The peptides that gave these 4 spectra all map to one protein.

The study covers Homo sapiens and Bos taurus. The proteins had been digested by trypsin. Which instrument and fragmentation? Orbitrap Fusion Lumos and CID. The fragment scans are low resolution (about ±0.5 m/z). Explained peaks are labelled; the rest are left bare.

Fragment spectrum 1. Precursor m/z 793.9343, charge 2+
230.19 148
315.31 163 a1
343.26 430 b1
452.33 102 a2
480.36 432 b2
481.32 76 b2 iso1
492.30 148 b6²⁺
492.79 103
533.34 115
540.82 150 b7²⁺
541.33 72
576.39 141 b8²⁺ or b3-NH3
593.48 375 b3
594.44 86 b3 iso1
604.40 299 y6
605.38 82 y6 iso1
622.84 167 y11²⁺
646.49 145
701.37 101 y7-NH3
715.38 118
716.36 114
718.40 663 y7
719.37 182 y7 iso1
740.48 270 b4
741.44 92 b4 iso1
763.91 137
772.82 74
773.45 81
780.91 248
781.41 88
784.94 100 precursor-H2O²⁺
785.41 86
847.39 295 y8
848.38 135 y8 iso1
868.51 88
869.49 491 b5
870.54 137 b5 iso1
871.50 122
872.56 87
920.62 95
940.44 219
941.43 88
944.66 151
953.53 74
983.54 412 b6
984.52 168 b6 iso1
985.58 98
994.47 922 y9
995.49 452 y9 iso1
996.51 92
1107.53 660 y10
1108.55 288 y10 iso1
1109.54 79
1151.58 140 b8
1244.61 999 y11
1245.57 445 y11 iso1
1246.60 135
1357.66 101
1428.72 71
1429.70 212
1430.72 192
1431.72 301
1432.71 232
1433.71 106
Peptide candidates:
1. (tmt)-LHLFENPAFGGR [0.99]

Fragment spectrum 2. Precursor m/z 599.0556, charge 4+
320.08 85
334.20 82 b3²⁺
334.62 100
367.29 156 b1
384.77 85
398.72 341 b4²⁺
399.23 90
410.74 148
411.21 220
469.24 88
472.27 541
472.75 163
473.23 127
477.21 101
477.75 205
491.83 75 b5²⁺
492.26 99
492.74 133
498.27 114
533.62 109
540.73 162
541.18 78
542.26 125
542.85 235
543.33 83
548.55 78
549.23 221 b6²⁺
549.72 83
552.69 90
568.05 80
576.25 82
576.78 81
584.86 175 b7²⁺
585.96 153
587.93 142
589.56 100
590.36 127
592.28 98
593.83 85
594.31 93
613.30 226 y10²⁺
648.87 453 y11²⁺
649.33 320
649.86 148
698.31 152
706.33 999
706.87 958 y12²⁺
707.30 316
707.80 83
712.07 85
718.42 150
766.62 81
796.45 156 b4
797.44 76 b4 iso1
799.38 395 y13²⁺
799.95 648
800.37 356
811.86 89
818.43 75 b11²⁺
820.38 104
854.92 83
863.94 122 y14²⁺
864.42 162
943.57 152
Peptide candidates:
1. (tmt)-HWNEWDANQPQLQSVRR [0.99]

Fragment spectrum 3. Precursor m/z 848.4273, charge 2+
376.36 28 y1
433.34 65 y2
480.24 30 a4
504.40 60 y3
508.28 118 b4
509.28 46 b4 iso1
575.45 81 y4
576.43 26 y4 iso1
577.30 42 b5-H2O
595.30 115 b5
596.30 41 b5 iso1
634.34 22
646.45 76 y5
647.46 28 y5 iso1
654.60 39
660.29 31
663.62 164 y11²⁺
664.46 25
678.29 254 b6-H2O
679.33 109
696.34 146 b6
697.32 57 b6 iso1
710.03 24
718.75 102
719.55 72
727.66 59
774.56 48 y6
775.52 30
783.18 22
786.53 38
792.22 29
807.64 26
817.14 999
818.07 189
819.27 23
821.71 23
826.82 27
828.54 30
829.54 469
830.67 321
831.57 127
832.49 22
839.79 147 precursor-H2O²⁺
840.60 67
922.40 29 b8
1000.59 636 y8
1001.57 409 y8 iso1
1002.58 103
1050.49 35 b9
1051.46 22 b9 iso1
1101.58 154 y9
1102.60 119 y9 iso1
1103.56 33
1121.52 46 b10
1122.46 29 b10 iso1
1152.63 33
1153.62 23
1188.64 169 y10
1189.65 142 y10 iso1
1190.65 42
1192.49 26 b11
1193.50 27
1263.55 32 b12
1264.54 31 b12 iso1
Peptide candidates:
1. (ac)-AEQHSTPEQAAAGK(tmt) [0.99]

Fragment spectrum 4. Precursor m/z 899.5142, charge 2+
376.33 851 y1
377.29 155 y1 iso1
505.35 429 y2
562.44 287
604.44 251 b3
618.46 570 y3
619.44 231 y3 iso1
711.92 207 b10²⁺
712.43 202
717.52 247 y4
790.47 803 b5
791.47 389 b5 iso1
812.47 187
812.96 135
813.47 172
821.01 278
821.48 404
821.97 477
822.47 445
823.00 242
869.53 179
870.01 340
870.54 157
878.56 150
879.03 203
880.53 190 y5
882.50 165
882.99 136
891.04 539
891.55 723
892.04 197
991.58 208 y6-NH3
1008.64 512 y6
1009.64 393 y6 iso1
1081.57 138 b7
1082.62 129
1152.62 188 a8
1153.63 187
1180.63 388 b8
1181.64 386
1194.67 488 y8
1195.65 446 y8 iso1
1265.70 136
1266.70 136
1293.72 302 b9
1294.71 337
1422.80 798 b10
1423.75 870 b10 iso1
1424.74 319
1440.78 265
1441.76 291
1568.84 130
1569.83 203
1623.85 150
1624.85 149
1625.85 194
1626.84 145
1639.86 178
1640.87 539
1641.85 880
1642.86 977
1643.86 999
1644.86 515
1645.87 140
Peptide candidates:
1. (tmt)-AFRGEQYVLEK(tmt) [0.99]

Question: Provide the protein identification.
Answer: Beta-crystallin B3 (CRYBB3, P19141, Bos taurus).

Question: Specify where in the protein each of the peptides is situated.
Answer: AEQHSTPEQAAAGK (2-15), AFRGEQYVLEK (73-83), LHLFENPAFGGR (116-127), HWNEWDANQPQLQSVRR (180-196).

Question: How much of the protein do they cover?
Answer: covered=54; length=211 residues; coverage=26%